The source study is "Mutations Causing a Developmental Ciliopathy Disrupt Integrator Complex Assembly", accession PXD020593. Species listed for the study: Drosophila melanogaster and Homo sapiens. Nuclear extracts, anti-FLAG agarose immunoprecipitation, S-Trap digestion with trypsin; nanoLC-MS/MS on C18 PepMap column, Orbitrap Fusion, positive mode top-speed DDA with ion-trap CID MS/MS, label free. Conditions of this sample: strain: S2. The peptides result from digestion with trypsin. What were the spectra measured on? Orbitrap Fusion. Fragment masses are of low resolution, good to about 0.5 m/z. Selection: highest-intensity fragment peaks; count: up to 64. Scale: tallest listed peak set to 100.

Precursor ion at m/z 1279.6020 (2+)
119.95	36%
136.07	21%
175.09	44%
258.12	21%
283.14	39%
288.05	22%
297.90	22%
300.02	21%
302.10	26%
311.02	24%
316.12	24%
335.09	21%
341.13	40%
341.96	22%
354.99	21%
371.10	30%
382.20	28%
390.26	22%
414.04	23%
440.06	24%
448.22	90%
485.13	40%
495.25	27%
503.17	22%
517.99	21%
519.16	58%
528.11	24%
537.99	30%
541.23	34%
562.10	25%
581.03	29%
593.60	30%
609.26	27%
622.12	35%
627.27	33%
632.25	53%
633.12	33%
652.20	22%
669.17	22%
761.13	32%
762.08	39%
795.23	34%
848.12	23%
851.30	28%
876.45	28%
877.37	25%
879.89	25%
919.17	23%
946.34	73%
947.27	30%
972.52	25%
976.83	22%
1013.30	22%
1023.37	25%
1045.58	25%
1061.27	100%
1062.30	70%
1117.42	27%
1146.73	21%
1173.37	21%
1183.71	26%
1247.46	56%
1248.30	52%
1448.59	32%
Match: YFATGSADAQVSLWDANELAC(cam)LR - 0.99
Modifications: carbamidomethylation on C21
Formula: C112H168N30O37S
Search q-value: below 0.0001
Taxon: Drosophila melanogaster
Neutral mass: 2557.189 Da
Assigned peaks: [(175.09, "y1"), (288.05, "y2"), (448.22, "y3"), (519.16, "y4"), (632.25, "y5"), (761.13, "y6"), (946.34, "y8"), (1061.27, "y9"), (1247.46, "y10"), (311.02, "b2"), (382.20, "b3"), (627.27, "b6"), (609.26, "b6-18"), (795.23, "b8-18"), (283.14, "a2"), (119.95, "imm(F)"), (947.27, "y8+i"), (1062.30, "y9+i"), (1248.30, "y10+i")]